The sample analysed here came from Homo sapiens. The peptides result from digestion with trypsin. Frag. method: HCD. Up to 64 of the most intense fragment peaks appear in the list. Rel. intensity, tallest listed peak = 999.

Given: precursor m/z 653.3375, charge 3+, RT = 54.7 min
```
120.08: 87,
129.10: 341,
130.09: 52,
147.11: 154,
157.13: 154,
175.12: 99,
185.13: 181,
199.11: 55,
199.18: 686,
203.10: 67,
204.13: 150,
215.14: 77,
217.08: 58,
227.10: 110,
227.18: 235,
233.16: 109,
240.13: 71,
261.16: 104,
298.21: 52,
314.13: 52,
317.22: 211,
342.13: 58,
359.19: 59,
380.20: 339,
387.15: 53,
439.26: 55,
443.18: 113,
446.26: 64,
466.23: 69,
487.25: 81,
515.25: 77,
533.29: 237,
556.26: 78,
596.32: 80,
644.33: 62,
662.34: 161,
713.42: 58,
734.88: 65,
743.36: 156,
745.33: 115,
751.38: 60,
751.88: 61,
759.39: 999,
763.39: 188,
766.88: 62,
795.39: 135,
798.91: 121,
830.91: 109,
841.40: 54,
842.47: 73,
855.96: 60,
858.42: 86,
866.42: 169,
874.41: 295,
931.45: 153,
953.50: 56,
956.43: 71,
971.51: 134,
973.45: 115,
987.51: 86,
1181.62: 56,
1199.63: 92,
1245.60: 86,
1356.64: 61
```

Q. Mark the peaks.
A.
| m/z | ion |
|---|---|
| 129.10 | y1-H2O |
| 130.09 | y1-NH3 |
| 147.11 | y1 |
| 199.11 | int PE-CO |
| 199.18 | a2 |
| 204.13 | y2 |
| 215.14 | int LT |
| 217.08 | int ES |
| 227.10 | int PE |
| 227.18 | b2 |
| 314.13 | int PES |
| 317.22 | y3 |
| 342.13 | int DPE |
| 359.19 | int TEK |
| 380.20 | y7^2 |
| 387.15 | int QEE |
| 439.26 | b4-H2O |
| 443.18 | int PESE |
| 446.26 | y4 |
| 487.25 | int TEKQ |
| 515.25 | int EKQE |
| 533.29 | y5 |
| 556.26 | int PESEL |
| 644.33 | y6-H2O |
| 662.34 | y6 |
| 713.42 | b6 |
| 751.38 | y13^2 |
| 751.88 | y13^2 iso1 |
| 759.39 | y7 |
| 842.47 | b7 |
| 866.42 | y15^2 |
| 874.41 | y8 |
| 953.50 | b8-H2O |
| 971.51 | b8 |
| 987.51 | y9 |
| 1181.62 | b10-H2O |

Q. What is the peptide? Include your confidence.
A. LLTEKQEELDPESELGK - 99%

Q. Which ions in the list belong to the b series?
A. b2, b6, b7 and b8.

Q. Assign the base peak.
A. The m/z 759.39 peak is y7, meaning the last 7 residues (PESELGK), charge 1+.